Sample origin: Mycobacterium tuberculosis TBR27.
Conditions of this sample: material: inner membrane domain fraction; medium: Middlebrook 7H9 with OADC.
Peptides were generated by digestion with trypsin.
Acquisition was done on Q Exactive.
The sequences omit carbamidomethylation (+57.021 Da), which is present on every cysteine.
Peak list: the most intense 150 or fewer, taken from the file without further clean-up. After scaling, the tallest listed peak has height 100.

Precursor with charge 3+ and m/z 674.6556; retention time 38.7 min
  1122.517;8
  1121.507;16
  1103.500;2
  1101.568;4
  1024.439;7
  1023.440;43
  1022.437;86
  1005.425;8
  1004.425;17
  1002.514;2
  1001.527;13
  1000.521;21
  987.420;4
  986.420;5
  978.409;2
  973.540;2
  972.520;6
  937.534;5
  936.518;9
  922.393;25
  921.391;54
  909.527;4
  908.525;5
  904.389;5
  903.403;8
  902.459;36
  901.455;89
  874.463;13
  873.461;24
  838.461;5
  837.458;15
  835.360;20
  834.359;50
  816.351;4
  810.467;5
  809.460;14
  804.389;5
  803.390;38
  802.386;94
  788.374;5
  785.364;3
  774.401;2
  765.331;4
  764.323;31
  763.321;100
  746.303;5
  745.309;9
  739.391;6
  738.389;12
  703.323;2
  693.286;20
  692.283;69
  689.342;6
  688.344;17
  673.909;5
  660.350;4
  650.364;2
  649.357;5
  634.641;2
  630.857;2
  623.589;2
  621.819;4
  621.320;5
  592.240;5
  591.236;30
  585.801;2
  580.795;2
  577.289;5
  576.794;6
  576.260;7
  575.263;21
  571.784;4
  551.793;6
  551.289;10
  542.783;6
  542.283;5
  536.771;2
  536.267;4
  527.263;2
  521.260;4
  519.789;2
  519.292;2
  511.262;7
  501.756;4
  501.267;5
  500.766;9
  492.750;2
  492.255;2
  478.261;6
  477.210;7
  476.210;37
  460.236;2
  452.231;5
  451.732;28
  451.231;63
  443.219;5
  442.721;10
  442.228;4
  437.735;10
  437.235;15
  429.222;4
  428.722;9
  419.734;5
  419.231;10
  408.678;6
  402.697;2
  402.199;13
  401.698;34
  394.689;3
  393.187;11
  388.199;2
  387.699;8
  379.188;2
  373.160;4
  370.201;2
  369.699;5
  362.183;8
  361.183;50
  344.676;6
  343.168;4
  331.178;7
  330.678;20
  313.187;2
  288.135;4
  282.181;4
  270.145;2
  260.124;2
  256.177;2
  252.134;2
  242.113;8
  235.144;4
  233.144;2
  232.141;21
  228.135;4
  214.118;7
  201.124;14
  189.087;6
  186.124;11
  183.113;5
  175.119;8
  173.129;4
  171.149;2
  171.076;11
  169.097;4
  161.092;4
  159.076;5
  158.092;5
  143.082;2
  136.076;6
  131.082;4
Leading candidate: VRGM[Oxidation]DINVVTSAATDDEGR (99%)
Mods: oxidation on M4
Chemical formula: C80H136N26O33S
Intensity explained: 87%
Backbone bonds with an ion: 16 of 18
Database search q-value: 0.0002
Species: Mycobacterium tuberculosis
Observed mass: 2020.945 Da
Residues whose order the peaks leave open: V1-R2, G3-M4
Peak identities: y1 (175.119), y2 (232.141), y3 (361.183), y4 (476.210), y5 (591.236), y6 (692.283), y7 (763.321), y8 (834.359), y9 (921.391), y10 (1022.437), y11 (1121.507), b2 (256.177), b4 (460.236), b5 (575.263), b5 2+ (288.135), b6 (688.344), b6 2+ (344.676), b7 (802.386), b7 2+ (401.698), b8 (901.455), b8 2+ (451.231), b9 (1000.521), b9 2+ (500.766), b10 (1101.568), b10 2+ (551.289), y1-NH3 (158.092), y3-H2O (343.168), y7-H2O (745.309), y7-H2O 2+ (373.160), y8-H2O (816.351), y8-H2O 2+ (408.678), y10-H2O (1004.425), y11-H2O (1103.500), b5-CH4SO (511.262), b7-CH4SO (738.389), b7-NH3 (785.364), b7-NH3 2+ (393.187), b8-CH4SO (837.458), b8-NH3 2+ (442.721), b9-CH4SO (936.518), b9-NH3 2+ (492.255), b10-H2O 2+ (542.283), b11-H2O 2+ (585.801), b12-H2O 2+ (621.320), a6 (660.350), a7 (774.401), a8 (873.461), a9 (972.520), internal-SA-CO (131.082), internal-AA (143.082), internal-SA (159.076), internal-TS-CO (161.092), internal-TS-H2O (171.076), internal-VT-CO (173.129), internal-VT-H2O (183.113), internal-NV-CO (186.124), internal-TS (189.087), internal-VT (201.124), internal-NV (214.118), internal-IN (228.135), internal-TSA-H2O (242.113), internal-TSA (260.124), internal-NVV (313.187), internal-DINV (442.228), y2 iso1 (233.144), y3 iso1 (362.183), b7 2+ iso1 (402.199), b7 2+ iso2 (402.697), b8-NH3 2+ iso1 (443.219), b8 2+ iso1 (451.732), b8 2+ iso2 (452.231), y4 iso1 (477.210), b9-NH3 2+ iso1 (492.750), b9 2+ iso1 (501.267), b10-H2O 2+ iso1 (542.783), b10 2+ iso1 (551.793), b5 iso1 (576.260), y5 iso1 (592.240), b12-H2O 2+ iso1 (621.819), b6 iso1 (689.342), y6 iso1 (693.286), b7-CH4SO iso1 (739.391), y7-H2O iso1 (746.303), y7 iso1 (764.323), y7 iso2 (765.331), b7 iso1 (803.390), b7 iso2 (804.389), y8 iso1 (835.360), b8-CH4SO iso1 (838.461), a8 iso1 (874.463), b8 iso1 (902.459), y9 iso1 (922.393), b9-CH4SO iso1 (937.534), a9 iso1 (973.540), b9 iso1 (1001.527), b9 iso2 (1002.514), y10-H2O iso1 (1005.425), y10 iso1 (1023.440), y10 iso2 (1024.439), y11 iso1 (1122.517)